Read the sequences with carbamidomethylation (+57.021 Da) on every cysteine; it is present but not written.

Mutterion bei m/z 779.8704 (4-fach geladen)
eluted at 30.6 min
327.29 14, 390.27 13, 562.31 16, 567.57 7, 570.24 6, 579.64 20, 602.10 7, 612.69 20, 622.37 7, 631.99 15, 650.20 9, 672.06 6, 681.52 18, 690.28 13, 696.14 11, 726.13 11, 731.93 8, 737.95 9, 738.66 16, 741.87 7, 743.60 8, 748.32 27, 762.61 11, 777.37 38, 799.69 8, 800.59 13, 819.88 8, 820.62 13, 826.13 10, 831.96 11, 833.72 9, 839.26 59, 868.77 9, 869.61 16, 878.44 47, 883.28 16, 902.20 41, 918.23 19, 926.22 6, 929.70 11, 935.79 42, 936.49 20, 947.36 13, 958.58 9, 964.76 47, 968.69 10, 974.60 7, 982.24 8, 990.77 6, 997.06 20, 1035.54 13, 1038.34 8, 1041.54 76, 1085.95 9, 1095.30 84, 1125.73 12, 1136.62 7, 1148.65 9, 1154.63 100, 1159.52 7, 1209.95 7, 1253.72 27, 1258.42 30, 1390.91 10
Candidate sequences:
1) AGPSTGMPTKPEQSDLEHVLYTSQGDSQR (secure, 99%)
Mods: none | Molecular formula: C130H206N38O49S | Theoretical neutral mass: 3115.4517 Da | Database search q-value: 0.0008 | Order not fixed by the main ion series: A1-G2, G6-M7, T9-K10, P11-Q13, S14-L16, V19-L20, G25-D26, S27-R29
Fragment assignments:
y3: 390.27
y5: 562.31
y16+++: 612.69
y6: 690.28
y12++: 696.14
y7: 777.37
b16++: 799.69
y22+++: 839.26
y8: 878.44
y24+++: 902.20
y16++: 918.23
y25+++: 935.79
y26+++: 964.76
y27+++: 997.06
y9: 1041.54
y19++: 1095.30
y10 or b12: 1154.63
y21++: 1209.95
y11: 1253.72
y22++: 1258.42

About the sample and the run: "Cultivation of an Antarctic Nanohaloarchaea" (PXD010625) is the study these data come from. Recorded for this sample: run type: fraction series; organism: Candidatus Nanohaloarchaeum antarcticus with Halorubrum lacusprofundi (enrichment co-culture); material: cells (whole cell protein extract); extract: SDS-PAGE gel slice, in-gel trypsin digest; fraction: gel slice 175-315 kDa. The protein sample was treated with trypsin for digestion. Measured on Orbitrap Fusion Lumos. Fragment masses are of low resolution, good to about 0.5 m/z.